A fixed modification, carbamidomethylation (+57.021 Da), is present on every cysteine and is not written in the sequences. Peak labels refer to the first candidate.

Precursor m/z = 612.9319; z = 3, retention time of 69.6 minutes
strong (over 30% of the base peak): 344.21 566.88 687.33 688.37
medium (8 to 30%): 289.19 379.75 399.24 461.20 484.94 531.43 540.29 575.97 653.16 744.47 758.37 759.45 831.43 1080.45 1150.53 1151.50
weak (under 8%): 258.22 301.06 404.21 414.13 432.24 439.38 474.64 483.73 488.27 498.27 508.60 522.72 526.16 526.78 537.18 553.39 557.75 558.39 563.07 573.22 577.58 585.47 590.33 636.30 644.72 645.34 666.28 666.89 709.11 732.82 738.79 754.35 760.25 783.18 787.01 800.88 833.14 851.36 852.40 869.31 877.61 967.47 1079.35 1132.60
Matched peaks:
  289.19 y2 +NR
  404.21 y3 +D
  461.20 y4 +G
  590.33 y5 +E
  687.33 y6 +P
  344.21 y6^2
  758.37 y7 +A
  379.75 y7^2
  484.94 y9^2 +PL
  666.28 y12^2 +M(ox)TD
  831.43 y15^2 +GSW
  653.16 b5
  754.35 b6 +T
  869.31 b7 +D
  483.73 b8^2 +P
  540.29 b9^2 +L
  1150.53 b10 +A
  575.97 b10^2
  573.22 y5-NH3
  488.27 b4-H2O
  851.36 b7-H2O
  531.43 b9-H2O^2
  566.88 b10-H2O^2
  688.37 y6 isotope
  1151.50 b10 isotope
Possible identities:
  (fo)-FGSWM(ox)TDPLAPEGDNR: favoured, 80%

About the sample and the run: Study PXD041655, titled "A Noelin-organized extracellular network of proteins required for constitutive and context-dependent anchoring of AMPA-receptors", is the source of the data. Species listed for the study: Mus musculus and Rattus norvegicus. Conditions of this sample: method: Orbitrap Elite, nanoLC-MS/MS, CID top-10, positive; genotype: wild type; treatment: affinity purification with anti-His-tag antibody. Proteins were cut into peptides with trypsin. Precursors were fragmented using CID. Fragment m/z values are accurate only to about 0.5.